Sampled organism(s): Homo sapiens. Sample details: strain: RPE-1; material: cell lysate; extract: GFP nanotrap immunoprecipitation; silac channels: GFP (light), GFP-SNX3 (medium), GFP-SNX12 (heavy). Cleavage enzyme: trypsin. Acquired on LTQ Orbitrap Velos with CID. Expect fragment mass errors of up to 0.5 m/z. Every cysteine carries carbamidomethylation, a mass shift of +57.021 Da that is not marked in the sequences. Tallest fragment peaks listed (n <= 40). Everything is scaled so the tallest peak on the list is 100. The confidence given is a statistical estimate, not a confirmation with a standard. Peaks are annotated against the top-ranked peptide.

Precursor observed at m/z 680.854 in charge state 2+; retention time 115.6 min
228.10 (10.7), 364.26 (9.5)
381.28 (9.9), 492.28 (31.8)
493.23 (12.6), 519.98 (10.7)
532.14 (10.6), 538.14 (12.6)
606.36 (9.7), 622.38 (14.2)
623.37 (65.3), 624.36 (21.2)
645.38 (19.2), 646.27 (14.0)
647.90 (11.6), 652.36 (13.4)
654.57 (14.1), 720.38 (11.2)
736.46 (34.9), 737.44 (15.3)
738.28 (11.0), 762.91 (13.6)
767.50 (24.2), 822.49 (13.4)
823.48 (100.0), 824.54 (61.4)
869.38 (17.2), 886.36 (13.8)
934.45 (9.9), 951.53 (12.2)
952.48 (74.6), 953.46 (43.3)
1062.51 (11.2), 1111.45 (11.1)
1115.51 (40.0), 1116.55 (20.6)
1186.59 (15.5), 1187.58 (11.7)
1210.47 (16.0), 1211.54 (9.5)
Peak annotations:
* 492.28 = y4
* 623.37 = y5
* 736.46 = y6
* 823.48 = y7
* 952.48 = y8
* 1115.51 = y9
* 1186.59 = y10
* 538.14 = b5
* 869.38 = b8
* 1111.45 = b10
* 1210.47 = b11
* 606.36 = y5-NH3
* 934.45 = y8-H2O
* 228.10 = b3-H2O
* 493.23 = y4 iso1
* 624.36 = y5 iso1
* 737.44 = y6 iso1
* 824.54 = y7 iso1
* 953.46 = y8 iso1
* 1116.55 = y9 iso1
* 1187.58 = y10 iso1
* 1211.54 = b11 iso1
Plausible peptides:
* SSAYESLMEIVK[+4.0251], 0.99
PTMs: a SILAC label on K12 | Formula: C59H93[2H]4N13O21S | Theoretical neutral mass: 1359.6894 Da | Backbone bonds with an ion: 9 of 11 | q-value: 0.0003 | Source protein: Importin subunit beta-1 (KPNB1, Q14974) | Position in protein: 526-537 | Organism: Homo sapiens | Neutral mass: 1359.693 Da | Order taken from the database: E9-I10